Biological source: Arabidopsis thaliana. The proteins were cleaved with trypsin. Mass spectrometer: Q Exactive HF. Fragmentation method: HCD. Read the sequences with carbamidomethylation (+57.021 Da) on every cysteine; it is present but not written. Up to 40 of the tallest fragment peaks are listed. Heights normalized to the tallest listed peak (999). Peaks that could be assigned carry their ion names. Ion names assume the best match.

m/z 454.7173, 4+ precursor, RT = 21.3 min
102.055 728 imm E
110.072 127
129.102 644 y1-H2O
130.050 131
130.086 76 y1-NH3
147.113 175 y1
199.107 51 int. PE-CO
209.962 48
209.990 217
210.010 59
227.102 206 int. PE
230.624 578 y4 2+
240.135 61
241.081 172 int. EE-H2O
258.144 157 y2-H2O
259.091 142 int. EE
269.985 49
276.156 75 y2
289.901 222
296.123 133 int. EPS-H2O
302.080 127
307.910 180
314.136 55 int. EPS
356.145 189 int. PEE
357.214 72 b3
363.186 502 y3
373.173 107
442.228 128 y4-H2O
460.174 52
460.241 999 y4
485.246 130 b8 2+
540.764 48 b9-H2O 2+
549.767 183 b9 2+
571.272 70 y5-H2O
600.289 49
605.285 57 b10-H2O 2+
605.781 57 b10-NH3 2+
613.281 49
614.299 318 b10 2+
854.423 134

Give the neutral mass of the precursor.
It comes to 1814.840 Da, via (m/z − 1.00728) × 4.

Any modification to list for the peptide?
Nope.

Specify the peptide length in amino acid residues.
The peptide has 15 residues.

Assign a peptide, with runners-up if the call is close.
KVEEEKPEEEEPSEK (0.99)

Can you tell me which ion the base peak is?
Identity of m/z 460.241: y4 - the last 4 residues (PSEK), charge 1+.

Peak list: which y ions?
y1, y2, y3 and y4.

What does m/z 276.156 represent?
At m/z 276.156: y2, corresponding to the last 2 residues (EK), charge 1+.

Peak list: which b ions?
b3, b8, b9 and b10.